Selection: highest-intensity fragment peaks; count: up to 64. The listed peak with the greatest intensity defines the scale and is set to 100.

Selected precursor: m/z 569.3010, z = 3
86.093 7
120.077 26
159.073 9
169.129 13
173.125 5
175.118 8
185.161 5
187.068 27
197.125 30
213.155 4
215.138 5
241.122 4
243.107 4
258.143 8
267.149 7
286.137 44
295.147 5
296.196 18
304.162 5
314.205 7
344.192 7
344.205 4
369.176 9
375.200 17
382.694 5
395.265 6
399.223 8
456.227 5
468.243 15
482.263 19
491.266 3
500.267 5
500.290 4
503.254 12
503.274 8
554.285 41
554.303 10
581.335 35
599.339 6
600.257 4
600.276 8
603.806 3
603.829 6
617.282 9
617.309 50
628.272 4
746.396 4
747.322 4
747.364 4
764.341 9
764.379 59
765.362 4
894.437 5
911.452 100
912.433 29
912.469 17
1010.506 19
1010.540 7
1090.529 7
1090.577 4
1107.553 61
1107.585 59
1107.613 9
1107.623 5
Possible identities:
1. DAVITVPVFFNQAER, 99%
Modifications: none
Calculated monoisotopic mass: 1704.8835 Da
Matched intensity: 63%
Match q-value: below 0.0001
From protein: Hypoxia up-regulated protein 1 (HYOU1, Q9Y4L1)
Peaks accounted for: 86.093 [immonium L/I], 175.118 [y1], 187.068 [b2], 215.138 [IT internal], 243.107 [NQ internal], 258.143 [a3], 286.137 [b3], 296.196 [VPV internal], 304.162 [y2], 314.205 [VIT internal], 375.200 [y3], 382.694 [y6++], 399.223 [b4], 456.227 [y7++], 482.263 [b5-H2O], 491.266 [PVFF internal], 500.267 [b5], 503.254 [y4], 554.285 [y9++], 581.335 [b6-H2O], 599.339 [b6], 600.276 [y5-NH3], 603.806 [y10++], 617.309 [y5], 764.379 [y6], 911.452 [y7], 1010.506 [y8], 1090.529 [y9-NH3], 1107.553 [y9]

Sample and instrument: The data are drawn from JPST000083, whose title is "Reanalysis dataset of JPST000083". Biological source: Homo sapiens. Conditions of this sample: strain: 414C2 induced pluripotent stem cell line; material: cells. Peptides were generated by digestion with trypsin. Mass spectrometer used: TripleTOF 5600.